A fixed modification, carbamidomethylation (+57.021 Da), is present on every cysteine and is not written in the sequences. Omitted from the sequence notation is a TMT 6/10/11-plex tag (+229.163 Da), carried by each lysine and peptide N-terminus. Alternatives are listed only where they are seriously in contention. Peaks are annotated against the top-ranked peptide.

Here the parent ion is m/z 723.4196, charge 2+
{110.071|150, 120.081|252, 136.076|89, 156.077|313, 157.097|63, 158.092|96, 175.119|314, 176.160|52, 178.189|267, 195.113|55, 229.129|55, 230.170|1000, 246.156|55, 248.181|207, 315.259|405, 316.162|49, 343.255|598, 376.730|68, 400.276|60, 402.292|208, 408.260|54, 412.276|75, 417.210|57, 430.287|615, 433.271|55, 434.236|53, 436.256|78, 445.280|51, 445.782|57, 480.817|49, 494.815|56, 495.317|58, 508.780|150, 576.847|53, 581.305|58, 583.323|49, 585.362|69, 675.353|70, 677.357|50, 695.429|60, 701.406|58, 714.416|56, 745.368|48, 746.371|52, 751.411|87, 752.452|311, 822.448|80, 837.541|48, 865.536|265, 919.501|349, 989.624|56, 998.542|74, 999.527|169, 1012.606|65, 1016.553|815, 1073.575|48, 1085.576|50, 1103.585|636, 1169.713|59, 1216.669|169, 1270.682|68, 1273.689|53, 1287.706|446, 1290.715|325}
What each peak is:
| m/z | ion |
|---|---|
| 175.119 | y1 +R |
| 246.156 | y2 +A |
| 434.236 | y4 +TS |
| 581.305 | y5 +F |
| 751.411 | y7 +GL |
| 822.448 | y8 +A |
| 919.501 | y9 +P |
| 1016.553 | y10 +P |
| 508.780 | y10 2+ |
| 1103.585 | y11 +S |
| 343.255 | b1 +L |
| 430.287 | b2 +S |
| 695.429 | b5 +PPA |
| 752.452 | b6 +G |
| 865.536 | b7 +L |
| 1012.606 | b8 +F |
| 158.092 | y1-NH3 |
| 229.129 | y2-NH3 |
| 316.162 | y3-NH3 |
| 417.210 | y4-NH3 |
| 677.357 | y6-NH3 |
| 998.542 | y10-H2O |
| 999.527 | y10-NH3 |
| 1085.576 | y11-H2O |
| 412.276 | b2-H2O |
| 315.259 | a1 |
| 402.292 | a2 |
| 837.541 | a7 |
| 714.416 | prec-H2O 2+ |
| 195.113 | int PP |
| 436.256 | int PPAGL |
| 583.323 | int PPAGLF |
| 120.081 | immonium F |
| 230.170 | cleaved tag |
Proposed peptide: LSPPAGLFTSAR
P(correct): 0.99
Formula: C63[13C]4H109N16[15N]O18; Precursor error: +0.4 ppm; Share of listed intensity explained: 69%; Cleavages seen: 10 of 11; Protein match: Signal transducer and activator of transcription 5A (STAT5A, P42229); Location: 779-790; Species: Homo sapiens; Neutral mass: 1444.825 Da; Residues the ladder does not order: T9-S10

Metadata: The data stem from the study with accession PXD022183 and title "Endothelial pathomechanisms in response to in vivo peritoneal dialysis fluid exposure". Sample from Homo sapiens. Proteins were subjected to digestion with trypsin. Instrument: Q Exactive (fragmentation by HCD).